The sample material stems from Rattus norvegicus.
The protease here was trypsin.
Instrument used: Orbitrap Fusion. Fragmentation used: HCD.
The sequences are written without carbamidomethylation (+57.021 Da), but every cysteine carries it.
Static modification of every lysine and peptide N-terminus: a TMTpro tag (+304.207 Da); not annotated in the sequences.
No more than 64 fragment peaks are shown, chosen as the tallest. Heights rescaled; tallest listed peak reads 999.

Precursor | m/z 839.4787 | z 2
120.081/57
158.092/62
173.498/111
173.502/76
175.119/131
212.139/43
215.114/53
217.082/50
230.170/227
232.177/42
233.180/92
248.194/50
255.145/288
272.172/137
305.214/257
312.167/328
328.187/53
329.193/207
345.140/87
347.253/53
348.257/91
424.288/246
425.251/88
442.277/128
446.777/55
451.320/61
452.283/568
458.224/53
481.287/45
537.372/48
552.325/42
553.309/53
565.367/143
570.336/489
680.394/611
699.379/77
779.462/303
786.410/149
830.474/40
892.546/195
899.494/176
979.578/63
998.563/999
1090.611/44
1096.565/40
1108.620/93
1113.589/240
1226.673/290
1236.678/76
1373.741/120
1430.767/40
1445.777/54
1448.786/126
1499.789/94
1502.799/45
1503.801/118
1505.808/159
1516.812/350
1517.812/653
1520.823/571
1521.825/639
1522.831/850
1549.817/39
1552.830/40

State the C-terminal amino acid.
R (arginine).

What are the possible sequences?
FLDVLSEQLGPR
Chance of being right: 99%
Lower-ranked matches: none

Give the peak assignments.
y1 = 175.119, y2 = 272.172, y3 = 329.193, y4 = 442.277, y5 = 570.336, y6 = 699.379, y7 = 786.410, y8 = 899.494, y9 = 998.563, y10 = 1113.589, y11 = 1226.673, b1 = 452.283, b2 = 565.367, b3 = 680.394, b4 = 779.462, b5 = 892.546, b6 = 979.578, b7 = 1108.620, b8 = 1236.678, y1-NH3 = 158.092, y2-NH3 = 255.145, y3-NH3 = 312.167, y4-NH3 = 425.251, y5-NH3 = 553.309, y10-NH3 = 1096.565, b7-H2O = 1090.611, a1 = 424.288, a2 = 537.372, precursor-H2O²⁺ = 830.474, internal SE = 217.082, internal LDV = 328.187, internal SEQ = 345.140, internal LSEQ = 458.224, imm F = 120.081, intact tag = 305.214

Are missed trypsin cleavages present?
Missed cleavages: none.

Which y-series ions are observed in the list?
y1, y2, y3, y4, y5, y6, y7, y8, y9, y10 and y11.

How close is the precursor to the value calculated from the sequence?
The calculated m/z is 839.4784, so the error is +0.4 ppm.

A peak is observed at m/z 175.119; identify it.
m/z 175.119 = y1; the last residue (R), charge 1+.